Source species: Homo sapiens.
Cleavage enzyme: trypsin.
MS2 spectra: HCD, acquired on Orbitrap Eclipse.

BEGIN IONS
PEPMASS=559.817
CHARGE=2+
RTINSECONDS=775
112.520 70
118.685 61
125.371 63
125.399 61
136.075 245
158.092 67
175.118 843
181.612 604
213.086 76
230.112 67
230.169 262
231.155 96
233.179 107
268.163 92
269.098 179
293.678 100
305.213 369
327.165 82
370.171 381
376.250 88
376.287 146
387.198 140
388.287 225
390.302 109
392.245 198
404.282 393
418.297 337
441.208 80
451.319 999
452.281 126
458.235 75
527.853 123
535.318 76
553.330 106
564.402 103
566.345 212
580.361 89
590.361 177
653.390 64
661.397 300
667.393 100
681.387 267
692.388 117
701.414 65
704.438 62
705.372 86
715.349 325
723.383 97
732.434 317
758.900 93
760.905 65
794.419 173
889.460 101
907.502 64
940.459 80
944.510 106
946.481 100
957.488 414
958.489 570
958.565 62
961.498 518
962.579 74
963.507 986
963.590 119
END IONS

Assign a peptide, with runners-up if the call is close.
(+304.21)-VWAAPDR
Confidence: 98%

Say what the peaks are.
175.118 -> y1+; 404.282 -> b1+; 370.171 -> y3-NH3+; 305.213 -> cleaved tag; 715.349 -> y6+; 732.434 -> b4+; 661.397 -> b3+; 590.361 -> b2+; 376.287 -> a1+; 387.198 -> y3+; 944.510 -> b6+; 441.208 -> y4-NH3+; 458.235 -> y4+; 158.092 -> y1-NH3+; 704.438 -> a4+

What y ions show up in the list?
y1, y3, y4 and y6.

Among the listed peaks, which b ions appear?
b1, b2, b3, b4 and b6.

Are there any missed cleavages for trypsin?
The peptide contains none.